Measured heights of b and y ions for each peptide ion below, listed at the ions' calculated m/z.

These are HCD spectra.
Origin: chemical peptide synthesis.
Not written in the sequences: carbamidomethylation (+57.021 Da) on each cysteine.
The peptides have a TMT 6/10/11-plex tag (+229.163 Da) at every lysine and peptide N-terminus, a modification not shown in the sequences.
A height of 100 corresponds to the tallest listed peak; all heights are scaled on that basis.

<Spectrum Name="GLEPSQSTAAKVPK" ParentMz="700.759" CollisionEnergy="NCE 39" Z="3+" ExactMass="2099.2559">
<msms>
<peak Mz="287.192" i="18" ann="b1"/>
<peak Mz="376.276" i="16" ann="y1"/>
<peak Mz="400.276" i="23" ann="b2"/>
<peak Mz="465.331" i="8" ann="y4²⁺"/>
<peak Mz="473.328" i="100" ann="y2"/>
<peak Mz="500.850" i="10" ann="y5²⁺"/>
<peak Mz="529.318" i="59" ann="b3"/>
<peak Mz="536.368" i="8" ann="y6²⁺"/>
<peak Mz="572.397" i="14" ann="y3"/>
<peak Mz="586.892" i="4" ann="y7²⁺"/>
<peak Mz="626.371" i="2" ann="b4"/>
<peak Mz="630.408" i="4" ann="y8²⁺"/>
<peak Mz="694.437" i="2" ann="y9²⁺"/>
<peak Mz="713.403" i="6" ann="b5"/>
<peak Mz="737.953" i="2" ann="y10²⁺"/>
<peak Mz="764.940" i="25" ann="b11²⁺"/>
<peak Mz="786.480" i="22" ann="y11²⁺"/>
<peak Mz="814.475" i="14" ann="b12²⁺"/>
<peak Mz="841.462" i="5" ann="b6"/>
<peak Mz="851.001" i="2" ann="y12²⁺"/>
<peak Mz="928.494" i="3" ann="b7"/>
<peak Mz="929.655" i="3" ann="y4"/>
<peak Mz="1029.541" i="2" ann="b8"/>
<peak Mz="1071.729" i="2" ann="y6"/>
<peak Mz="1171.616" i="4" ann="b10"/>
</msms>
</Spectrum>

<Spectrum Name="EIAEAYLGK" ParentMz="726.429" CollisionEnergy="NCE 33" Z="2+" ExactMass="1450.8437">
<msms>
<peak Mz="359.213" i="100" ann="b1"/>
<peak Mz="376.276" i="26" ann="y1"/>
<peak Mz="433.297" i="75" ann="y2"/>
<peak Mz="472.297" i="63" ann="b2"/>
<peak Mz="543.334" i="45" ann="b3"/>
<peak Mz="546.381" i="51" ann="y3"/>
<peak Mz="672.377" i="72" ann="b4"/>
<peak Mz="709.445" i="54" ann="y4"/>
<peak Mz="743.414" i="66" ann="b5"/>
<peak Mz="780.482" i="57" ann="y5"/>
<peak Mz="906.477" i="52" ann="b6"/>
<peak Mz="909.524" i="35" ann="y6"/>
<peak Mz="980.561" i="49" ann="y7"/>
<peak Mz="1019.561" i="29" ann="b7"/>
<peak Mz="1076.583" i="9" ann="b8"/>
<peak Mz="1093.646" i="31" ann="y8"/>
</msms>
</Spectrum>

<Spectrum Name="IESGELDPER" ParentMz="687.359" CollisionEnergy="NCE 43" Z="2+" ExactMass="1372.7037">
<msms>
<peak Mz="175.119" i="49" ann="y1"/>
<peak Mz="304.162" i="2" ann="y2"/>
<peak Mz="343.254" i="12" ann="b1"/>
<peak Mz="401.214" i="100" ann="y3"/>
<peak Mz="472.297" i="13" ann="b2"/>
<peak Mz="559.329" i="4" ann="b3"/>
<peak Mz="616.350" i="5" ann="b4"/>
<peak Mz="629.325" i="1" ann="y5"/>
<peak Mz="745.393" i="16" ann="b5"/>
<peak Mz="858.477" i="4" ann="b6"/>
<peak Mz="902.421" i="2" ann="y8"/>
<peak Mz="973.504" i="16" ann="b7"/>
<peak Mz="1031.464" i="1" ann="y9"/>
</msms>
</Spectrum>

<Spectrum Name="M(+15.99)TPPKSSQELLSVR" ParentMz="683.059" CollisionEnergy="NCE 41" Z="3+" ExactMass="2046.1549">
<msms>
<peak Mz="175.119" i="54" ann="y1"/>
<peak Mz="274.187" i="6" ann="y2"/>
<peak Mz="361.219" i="8" ann="y3"/>
<peak Mz="377.206" i="8" ann="b1"/>
<peak Mz="466.264" i="2" ann="y8²⁺"/>
<peak Mz="474.303" i="7" ann="y4"/>
<peak Mz="478.253" i="5" ann="b2"/>
<peak Mz="515.312" i="3" ann="b5²⁺"/>
<peak Mz="558.828" i="1" ann="b6²⁺"/>
<peak Mz="587.388" i="19" ann="y5"/>
<peak Mz="602.344" i="2" ann="b7²⁺"/>
<peak Mz="666.373" i="3" ann="b8²⁺"/>
<peak Mz="688.409" i="5" ann="y10²⁺"/>
<peak Mz="716.430" i="6" ann="y6"/>
<peak Mz="730.895" i="7" ann="b9²⁺"/>
<peak Mz="736.935" i="28" ann="y11²⁺"/>
<peak Mz="785.462" i="100" ann="y12²⁺"/>
<peak Mz="787.437" i="3" ann="b10²⁺"/>
<peak Mz="835.986" i="12" ann="y13²⁺"/>
<peak Mz="844.489" i="5" ann="y7"/>
<peak Mz="887.495" i="1" ann="b12²⁺"/>
<peak Mz="931.521" i="10" ann="y8"/>
<peak Mz="1018.553" i="14" ann="y9"/>
<peak Mz="1375.811" i="2" ann="y10"/>
<peak Mz="1472.863" i="6" ann="y11"/>
<peak Mz="1569.916" i="2" ann="y12"/>
</msms>
</Spectrum>

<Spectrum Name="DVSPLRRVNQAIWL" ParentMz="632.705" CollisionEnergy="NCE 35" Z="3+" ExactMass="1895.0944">
<msms>
<peak Mz="132.102" i="15" ann="y1"/>
<peak Mz="318.181" i="44" ann="y2"/>
<peak Mz="345.197" i="35" ann="b1"/>
<peak Mz="431.265" i="2" ann="y3"/>
<peak Mz="444.266" i="5" ann="b2"/>
<peak Mz="449.271" i="4" ann="b6²⁺"/>
<peak Mz="527.322" i="80" ann="b7²⁺"/>
<peak Mz="531.298" i="15" ann="b3"/>
<peak Mz="576.856" i="4" ann="b8²⁺"/>
<peak Mz="633.878" i="16" ann="b9²⁺"/>
<peak Mz="634.883" i="4" ann="y10²⁺"/>
<peak Mz="697.907" i="16" ann="b10²⁺"/>
<peak Mz="733.425" i="56" ann="b11²⁺"/>
<peak Mz="776.460" i="100" ann="y13²⁺"/>
<peak Mz="789.968" i="33" ann="b12²⁺"/>
<peak Mz="999.573" i="5" ann="y8"/>
</msms>
</Spectrum>

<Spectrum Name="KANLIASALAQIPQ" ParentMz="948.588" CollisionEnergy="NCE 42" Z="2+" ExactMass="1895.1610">
<msms>
<peak Mz="147.076" i="26" ann="y1"/>
<peak Mz="244.129" i="79" ann="y2"/>
<peak Mz="357.213" i="2" ann="y3"/>
<peak Mz="578.876" i="100" ann="b7²⁺"/>
<peak Mz="587.428" i="13" ann="b1"/>
<peak Mz="614.395" i="87" ann="b8²⁺"/>
<peak Mz="658.465" i="5" ann="b2"/>
<peak Mz="670.937" i="27" ann="b9²⁺"/>
<peak Mz="706.456" i="8" ann="b10²⁺"/>
<peak Mz="770.485" i="2" ann="b11²⁺"/>
<peak Mz="772.508" i="13" ann="b3"/>
<peak Mz="885.592" i="17" ann="b4"/>
<peak Mz="998.676" i="15" ann="b5"/>
<peak Mz="1069.713" i="10" ann="b6"/>
<peak Mz="1156.745" i="10" ann="b7"/>
<peak Mz="1227.782" i="10" ann="b8"/>
<peak Mz="1340.867" i="6" ann="b9"/>
<peak Mz="1411.904" i="4" ann="b10"/>
<peak Mz="1539.962" i="2" ann="b11"/>
</msms>
</Spectrum>

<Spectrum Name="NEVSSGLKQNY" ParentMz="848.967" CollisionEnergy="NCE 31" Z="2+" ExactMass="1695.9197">
<msms>
<peak Mz="344.213" i="28" ann="b1"/>
<peak Mz="473.256" i="77" ann="b2"/>
<peak Mz="572.324" i="58" ann="b3"/>
<peak Mz="637.379" i="61" ann="b8²⁺"/>
<peak Mz="659.356" i="31" ann="b4"/>
<peak Mz="701.409" i="69" ann="b9²⁺"/>
<peak Mz="746.388" i="17" ann="b5"/>
<peak Mz="758.430" i="100" ann="b10²⁺"/>
<peak Mz="781.441" i="35" ann="y4"/>
<peak Mz="803.410" i="25" ann="b6"/>
<peak Mz="894.525" i="10" ann="y5"/>
<peak Mz="916.494" i="28" ann="b7"/>
<peak Mz="951.546" i="33" ann="y6"/>
<peak Mz="1038.578" i="37" ann="y7"/>
<peak Mz="1125.610" i="88" ann="y8"/>
<peak Mz="1224.679" i="46" ann="y9"/>
<peak Mz="1273.752" i="10" ann="b8"/>
<peak Mz="1353.721" i="25" ann="y10"/>
</msms>
</Spectrum>

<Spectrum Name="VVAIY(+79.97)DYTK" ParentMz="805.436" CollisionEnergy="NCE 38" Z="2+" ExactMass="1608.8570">
<msms>
<peak Mz="329.239" i="100" ann="b1"/>
<peak Mz="376.276" i="43" ann="y1"/>
<peak Mz="428.307" i="75" ann="b2"/>
<peak Mz="477.323" i="25" ann="y2"/>
<peak Mz="499.344" i="65" ann="b3"/>
<peak Mz="556.267" i="1" ann="y6²⁺"/>
<peak Mz="612.428" i="29" ann="b4"/>
<peak Mz="640.387" i="54" ann="y3"/>
<peak Mz="755.414" i="16" ann="y4"/>
<peak Mz="855.458" i="7" ann="b5"/>
<peak Mz="970.485" i="23" ann="b6"/>
<peak Mz="998.443" i="16" ann="y5"/>
<peak Mz="1111.527" i="10" ann="y6"/>
<peak Mz="1133.548" i="5" ann="b7"/>
<peak Mz="1182.565" i="19" ann="y7"/>
<peak Mz="1234.596" i="2" ann="b8"/>
<peak Mz="1281.633" i="16" ann="y8"/>
</msms>
</Spectrum>

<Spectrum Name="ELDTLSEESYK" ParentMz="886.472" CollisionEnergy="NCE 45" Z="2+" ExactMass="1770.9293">
<msms>
<peak Mz="359.213" i="91" ann="b1"/>
<peak Mz="376.276" i="37" ann="y1"/>
<peak Mz="472.297" i="22" ann="b2"/>
<peak Mz="539.339" i="12" ann="y2"/>
<peak Mz="587.324" i="100" ann="b3"/>
<peak Mz="626.371" i="14" ann="y3"/>
<peak Mz="688.371" i="28" ann="b4"/>
<peak Mz="755.414" i="6" ann="y4"/>
<peak Mz="801.456" i="10" ann="b5"/>
<peak Mz="884.456" i="2" ann="y5"/>
<peak Mz="888.488" i="7" ann="b6"/>
<peak Mz="971.488" i="5" ann="y6"/>
<peak Mz="1017.530" i="4" ann="b7"/>
<peak Mz="1084.572" i="1" ann="y7"/>
<peak Mz="1146.573" i="2" ann="b8"/>
<peak Mz="1185.620" i="1" ann="y8"/>
</msms>
</Spectrum>

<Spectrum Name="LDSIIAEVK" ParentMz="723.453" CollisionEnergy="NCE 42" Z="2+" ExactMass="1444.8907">
<msms>
<peak Mz="343.254" i="42" ann="b1"/>
<peak Mz="376.276" i="94" ann="y1"/>
<peak Mz="458.281" i="100" ann="b2"/>
<peak Mz="475.344" i="44" ann="y2"/>
<peak Mz="545.313" i="81" ann="b3"/>
<peak Mz="604.387" i="21" ann="y3"/>
<peak Mz="658.397" i="57" ann="b4"/>
<peak Mz="675.424" i="35" ann="y4"/>
<peak Mz="771.481" i="34" ann="b5"/>
<peak Mz="788.508" i="22" ann="y5"/>
<peak Mz="842.518" i="19" ann="b6"/>
<peak Mz="971.561" i="12" ann="b7"/>
<peak Mz="988.624" i="7" ann="y7"/>
</msms>
</Spectrum>

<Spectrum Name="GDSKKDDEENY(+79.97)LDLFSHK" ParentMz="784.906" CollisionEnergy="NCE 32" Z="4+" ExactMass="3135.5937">
<msms>
<peak Mz="257.171" i="38" ann="y2²⁺"/>
<peak Mz="300.687" i="49" ann="y3²⁺"/>
<peak Mz="374.221" i="39" ann="y4²⁺"/>
<peak Mz="376.276" i="100" ann="y1"/>
<peak Mz="402.219" i="19" ann="b2"/>
<peak Mz="430.763" i="53" ann="y5²⁺"/>
<peak Mz="440.269" i="12" ann="b6³⁺"/>
<peak Mz="478.612" i="17" ann="b7³⁺"/>
<peak Mz="488.277" i="8" ann="y6²⁺"/>
<peak Mz="513.335" i="58" ann="y2"/>
<peak Mz="600.367" i="90" ann="y3"/>
<peak Mz="602.387" i="14" ann="b5²⁺"/>
<peak Mz="602.654" i="10" ann="b10³⁺"/>
<peak Mz="659.900" i="32" ann="b6²⁺"/>
<peak Mz="683.664" i="21" ann="b11³⁺"/>
<peak Mz="717.414" i="44" ann="b7²⁺"/>
<peak Mz="721.359" i="13" ann="b12³⁺"/>
<peak Mz="723.355" i="11" ann="y9²⁺"/>
<peak Mz="747.435" i="29" ann="y4"/>
<peak Mz="759.701" i="68" ann="b13³⁺"/>
<peak Mz="781.935" i="12" ann="b8²⁺"/>
<peak Mz="797.396" i="22" ann="b14³⁺"/>
<peak Mz="846.419" i="19" ann="b15³⁺"/>
<peak Mz="860.519" i="13" ann="y5"/>
<peak Mz="912.468" i="11" ann="y16³⁺"/>
<peak Mz="975.546" i="12" ann="y6"/>
<peak Mz="1139.048" i="28" ann="b13²⁺"/>
</msms>
</Spectrum>

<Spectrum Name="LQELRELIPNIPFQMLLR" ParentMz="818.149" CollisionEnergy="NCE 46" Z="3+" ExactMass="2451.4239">
<msms>
<peak Mz="175.119" i="98" ann="y1"/>
<peak Mz="288.203" i="15" ann="y2"/>
<peak Mz="343.254" i="58" ann="b1"/>
<peak Mz="401.287" i="9" ann="y3"/>
<peak Mz="435.274" i="38" ann="b5²⁺"/>
<peak Mz="471.313" i="61" ann="b2"/>
<peak Mz="499.795" i="31" ann="b6²⁺"/>
<peak Mz="532.328" i="14" ann="y4"/>
<peak Mz="556.337" i="33" ann="b7²⁺"/>
<peak Mz="600.355" i="100" ann="b3"/>
<peak Mz="612.879" i="37" ann="b8²⁺"/>
<peak Mz="660.386" i="13" ann="y5"/>
<peak Mz="661.406" i="15" ann="b9²⁺"/>
<peak Mz="713.440" i="36" ann="b4"/>
<peak Mz="718.427" i="66" ann="b10²⁺"/>
<peak Mz="774.969" i="5" ann="b11²⁺"/>
<peak Mz="807.455" i="15" ann="y6"/>
<peak Mz="869.541" i="5" ann="b5"/>
<peak Mz="870.503" i="2" ann="y14²⁺"/>
<peak Mz="904.507" i="51" ann="y7"/>
<peak Mz="998.583" i="9" ann="b6"/>
<peak Mz="1017.591" i="8" ann="y8"/>
<peak Mz="1111.667" i="8" ann="b7"/>
<peak Mz="1131.634" i="7" ann="y9"/>
<peak Mz="1224.751" i="10" ann="b8"/>
<peak Mz="1228.687" i="35" ann="y10"/>
<peak Mz="1341.771" i="5" ann="y11"/>
<peak Mz="1435.847" i="12" ann="b10"/>
<peak Mz="1454.855" i="2" ann="y12"/>
<peak Mz="1583.898" i="2" ann="y13"/>
</msms>
</Spectrum>

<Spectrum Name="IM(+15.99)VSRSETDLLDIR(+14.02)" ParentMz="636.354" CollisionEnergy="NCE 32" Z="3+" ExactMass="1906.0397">
<msms>
<peak Mz="189.135" i="11" ann="y1"/>
<peak Mz="302.219" i="100" ann="y2"/>
<peak Mz="343.254" i="2" ann="b1"/>
<peak Mz="416.749" i="1" ann="b5²⁺"/>
<peak Mz="417.246" i="1" ann="y3"/>
<peak Mz="524.787" i="2" ann="b7²⁺"/>
<peak Mz="632.824" i="10" ann="b9²⁺"/>
<peak Mz="643.414" i="4" ann="y5"/>
<peak Mz="689.366" i="4" ann="b10²⁺"/>
<peak Mz="745.908" i="1" ann="b11²⁺"/>
<peak Mz="803.421" i="45" ann="b12²⁺"/>
<peak Mz="859.488" i="2" ann="y7"/>
<peak Mz="859.963" i="2" ann="b13²⁺"/>
</msms>
</Spectrum>